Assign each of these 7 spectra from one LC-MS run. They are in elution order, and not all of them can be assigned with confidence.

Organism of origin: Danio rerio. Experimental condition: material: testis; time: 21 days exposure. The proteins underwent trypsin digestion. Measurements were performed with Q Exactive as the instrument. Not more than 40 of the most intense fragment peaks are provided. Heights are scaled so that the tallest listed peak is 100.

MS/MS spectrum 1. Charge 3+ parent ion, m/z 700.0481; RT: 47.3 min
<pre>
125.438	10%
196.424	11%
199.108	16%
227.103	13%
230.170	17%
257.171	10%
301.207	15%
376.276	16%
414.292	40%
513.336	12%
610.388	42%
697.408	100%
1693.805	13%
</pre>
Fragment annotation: 376.276: y1 +K(tmt) | 513.336: y2 +H | 257.171: y2²⁺ | 610.388: y3 +P | 301.207: b1 +(tmt)-A | 414.292: b2 +L | 697.408: b5 +PAD | 199.108: int. PE-CO | 227.103: int. PE | 230.170: intact tag
Call: (tmt)-ALPADITGMPEYPHK(tmt)
P(correct): 90%
Cleavages seen: 6 of 14 | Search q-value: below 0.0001 | Protein: DNA repair nuclease APEX1 (apex1, A0MTA1) | Taxon: Danio rerio

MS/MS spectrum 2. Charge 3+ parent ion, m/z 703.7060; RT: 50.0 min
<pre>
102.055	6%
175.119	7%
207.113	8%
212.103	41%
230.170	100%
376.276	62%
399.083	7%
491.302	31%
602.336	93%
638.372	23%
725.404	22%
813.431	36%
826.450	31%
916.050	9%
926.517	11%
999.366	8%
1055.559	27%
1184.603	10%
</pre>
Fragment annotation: 376.276: y1 +K(tmt) | 491.302: y2 +D | 638.372: y3 +F | 725.404: y4 +S | 826.450: y5 +T | 602.336: b3 +(ac)-SDK(tmt) | 813.431: b5 +PN | 926.517: b6 +L | 1055.559: b7 +E | 1184.603: b8 +E | 102.055: a1 | 212.103: int. PN | 230.170: intact tag
Call: (ac)-SDK(tmt)PNLEEVTSFDK(tmt)
P(correct): 99%
Cleavages seen: 10 of 13 | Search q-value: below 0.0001 | Protein: Thymosin beta (tmsb4x, Q45QT2) | Taxon: Danio rerio

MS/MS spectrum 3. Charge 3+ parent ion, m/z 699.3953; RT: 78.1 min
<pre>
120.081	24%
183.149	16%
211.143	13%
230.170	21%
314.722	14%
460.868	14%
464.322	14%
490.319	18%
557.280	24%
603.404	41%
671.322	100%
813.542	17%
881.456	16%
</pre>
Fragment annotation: 490.319: y2 +NK(tmt) | 603.404: y3 +L | 813.542: y5 +PL | 557.280: b3 +(tmt)-DPD | 671.322: b4 +N | 881.456: b6 +PL | 183.149: int. PL-CO | 211.143: int. PL | 120.081: immonium F | 230.170: intact tag
Call: (tmt)-DPDNPLFAPSPLLNK(tmt)
P(correct): 90%
Cleavages seen: 6 of 14 | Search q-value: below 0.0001 | Protein: Hydroxyacyl-coenzyme A dehydrogenase, mitochondrial (hadh, Q6DI22) | Taxon: Danio rerio

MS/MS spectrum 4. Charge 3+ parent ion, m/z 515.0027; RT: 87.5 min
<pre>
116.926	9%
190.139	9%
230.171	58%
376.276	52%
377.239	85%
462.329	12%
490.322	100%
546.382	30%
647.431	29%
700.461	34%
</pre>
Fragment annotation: 376.276: y1 +K(tmt) | 546.382: y3 +GI | 647.431: y4 +T | 377.239: b1 +(tmt)-F | 490.322: b2 +I | 700.461: b4 +PI | 462.329: a2 | 230.171: intact tag
Call: (tmt)-FIPIVPTGIK(tmt)
P(correct): 99%
Cleavages seen: 6 of 9 | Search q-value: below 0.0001 | Protein: Lumican (lum, Q6IQQ7) | Taxon: Danio rerio

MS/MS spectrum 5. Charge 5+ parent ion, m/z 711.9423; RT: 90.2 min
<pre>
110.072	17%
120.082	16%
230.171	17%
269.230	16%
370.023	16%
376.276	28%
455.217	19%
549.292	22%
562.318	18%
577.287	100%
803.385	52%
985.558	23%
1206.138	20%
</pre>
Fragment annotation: 376.276: y1 +K(tmt) | 985.558: y6 | 577.287: b3 +(tmt)-MSE | 803.385: b5 +PE | 549.292: a3 | 110.072: immonium H | 120.082: immonium F | 230.171: intact tag
Call: (tmt)-MSEPEIDALMQGQEDENGMVHYEAFVK(tmt)
P(correct): 60%
Not ruled out: something unlisted (confidence 40%)

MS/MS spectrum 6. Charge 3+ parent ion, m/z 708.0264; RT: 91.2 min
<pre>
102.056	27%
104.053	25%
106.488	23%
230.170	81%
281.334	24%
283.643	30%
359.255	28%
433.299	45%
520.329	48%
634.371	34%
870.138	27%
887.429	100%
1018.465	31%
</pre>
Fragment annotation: 433.299: y2 +GK(tmt) | 520.329: y3 +S | 634.371: y4 +N | 887.429: b7 | 1018.465: b8 +M | 102.056: immonium E | 104.053: immonium M | 230.170: intact tag
Call: (tmt)-GDGGLEEMVEELNSGK(tmt)
P(correct): 90%
Cleavages seen: 5 of 15 | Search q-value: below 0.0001 | Protein: Drebrin-like b (dbnlb, F1QIB3) | Taxon: Danio rerio

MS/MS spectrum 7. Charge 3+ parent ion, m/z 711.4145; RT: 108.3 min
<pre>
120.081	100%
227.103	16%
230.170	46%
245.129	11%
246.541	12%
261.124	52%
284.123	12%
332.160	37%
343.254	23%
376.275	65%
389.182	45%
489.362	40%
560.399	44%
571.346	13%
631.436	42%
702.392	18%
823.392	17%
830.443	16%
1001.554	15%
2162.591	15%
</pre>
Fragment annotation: 376.275: y1 +K(tmt) | 489.362: y2 +L | 560.399: y3 +A | 631.436: y4 +A | 261.124: b2 +(ac)-AF | 332.160: b3 +A | 389.182: b4 +G | 120.081: immonium F | 230.170: intact tag
Call: (ac)-AFAGILK(tmt)DEDVAAALK(tmt)
P(correct): 90%
Cleavages seen: 7 of 15 | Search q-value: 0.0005 | Protein: Parvalbumin-2 (pvalb2, Q9I8V0) | Taxon: Danio rerio